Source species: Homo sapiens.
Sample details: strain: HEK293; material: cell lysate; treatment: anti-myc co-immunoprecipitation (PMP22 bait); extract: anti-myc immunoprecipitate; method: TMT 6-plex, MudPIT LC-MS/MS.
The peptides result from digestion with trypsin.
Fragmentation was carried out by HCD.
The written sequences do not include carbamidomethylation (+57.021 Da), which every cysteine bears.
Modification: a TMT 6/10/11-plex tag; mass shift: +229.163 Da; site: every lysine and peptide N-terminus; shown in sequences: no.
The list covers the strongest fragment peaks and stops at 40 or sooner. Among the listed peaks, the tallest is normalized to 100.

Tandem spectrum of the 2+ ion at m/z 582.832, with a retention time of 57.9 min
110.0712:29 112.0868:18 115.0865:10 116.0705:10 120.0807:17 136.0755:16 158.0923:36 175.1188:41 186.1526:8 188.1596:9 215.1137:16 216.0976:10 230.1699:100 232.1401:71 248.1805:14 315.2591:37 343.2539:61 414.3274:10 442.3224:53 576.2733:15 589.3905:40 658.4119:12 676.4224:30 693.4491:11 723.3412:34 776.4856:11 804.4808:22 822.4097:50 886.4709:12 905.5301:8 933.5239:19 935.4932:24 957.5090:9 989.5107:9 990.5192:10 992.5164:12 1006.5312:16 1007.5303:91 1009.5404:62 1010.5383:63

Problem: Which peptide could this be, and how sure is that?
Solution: LVFSQEGR (prob. 0.99)

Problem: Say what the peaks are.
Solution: 112.0868 immonium R-17, 120.0807 immonium F, 158.0923 y1-17, 175.1188 y1, 215.1137 y2-17, 216.0976 SQ internal, 230.1699 cleaved tag, 232.1401 y2, 315.2591 a1, 343.2539 b1, 414.3274 a2, 442.3224 b2, 576.2733 y5, 589.3905 b3, 658.4119 b4-18, 676.4224 b4, 723.3412 y6, 776.4856 a5, 804.4808 b5, 822.4097 y7, 905.5301 a6, 933.5239 b6

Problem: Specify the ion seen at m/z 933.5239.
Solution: The m/z 933.5239 peak is b6, meaning the first 6 residues (LVFSQE), charge 1+.

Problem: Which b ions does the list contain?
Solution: b1, b2, b3, b4, b5 and b6.